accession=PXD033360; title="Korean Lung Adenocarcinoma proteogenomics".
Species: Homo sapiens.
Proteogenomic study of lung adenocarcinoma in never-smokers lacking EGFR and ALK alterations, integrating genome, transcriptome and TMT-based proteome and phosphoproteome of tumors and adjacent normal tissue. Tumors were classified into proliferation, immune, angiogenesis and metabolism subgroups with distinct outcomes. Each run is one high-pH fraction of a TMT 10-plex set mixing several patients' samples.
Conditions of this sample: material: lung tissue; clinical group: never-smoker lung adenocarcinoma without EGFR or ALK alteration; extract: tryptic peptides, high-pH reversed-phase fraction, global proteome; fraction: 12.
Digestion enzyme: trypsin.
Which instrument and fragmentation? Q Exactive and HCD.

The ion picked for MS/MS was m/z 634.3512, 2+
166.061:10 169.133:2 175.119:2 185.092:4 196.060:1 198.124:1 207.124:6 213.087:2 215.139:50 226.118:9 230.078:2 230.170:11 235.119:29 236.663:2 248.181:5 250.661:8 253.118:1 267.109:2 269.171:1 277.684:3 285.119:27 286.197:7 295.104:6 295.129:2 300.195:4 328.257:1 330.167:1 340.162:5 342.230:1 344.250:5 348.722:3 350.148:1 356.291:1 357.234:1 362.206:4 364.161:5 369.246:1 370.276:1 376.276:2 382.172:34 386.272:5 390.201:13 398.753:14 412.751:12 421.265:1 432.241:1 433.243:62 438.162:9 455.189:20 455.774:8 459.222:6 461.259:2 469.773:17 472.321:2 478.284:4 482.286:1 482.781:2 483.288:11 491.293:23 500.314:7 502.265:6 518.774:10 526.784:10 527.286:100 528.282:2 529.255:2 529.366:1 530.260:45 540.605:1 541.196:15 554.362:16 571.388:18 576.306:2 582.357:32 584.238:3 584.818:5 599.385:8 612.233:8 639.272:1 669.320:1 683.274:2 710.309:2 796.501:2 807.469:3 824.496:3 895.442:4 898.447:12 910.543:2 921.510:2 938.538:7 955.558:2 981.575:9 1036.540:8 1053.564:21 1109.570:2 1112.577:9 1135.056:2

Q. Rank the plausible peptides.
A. (+229.16)-RNVPQNDPV
P(correct): 99%

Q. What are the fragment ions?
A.
y2 215.139
y3 330.167
y6 669.320
b1 386.272
b2 500.314
b3 599.385
b4²⁺ 348.722
b5 824.496
b5²⁺ 412.751
b6 938.538
b6²⁺ 469.773
b7 1053.564
b7²⁺ 527.286
b2-NH3 483.288
b3-NH3 582.357
b5-NH3 807.469
b6-NH3 921.510
b6-NH3²⁺ 461.259
b7-NH3 1036.540
b7-NH3²⁺ 518.774
a2 472.321
a3 571.388
a5 796.501
a6 910.543
int. PQN 340.162
int. PQND 455.189
cleaved tag 230.170

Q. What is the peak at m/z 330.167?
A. Ion y3 is the peak at m/z 330.167: the last 3 residues (DPV), charge 1+.

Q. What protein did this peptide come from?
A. Myeloid cell nuclear differentiation antigen (MNDA, P41218), residues 204 to 212.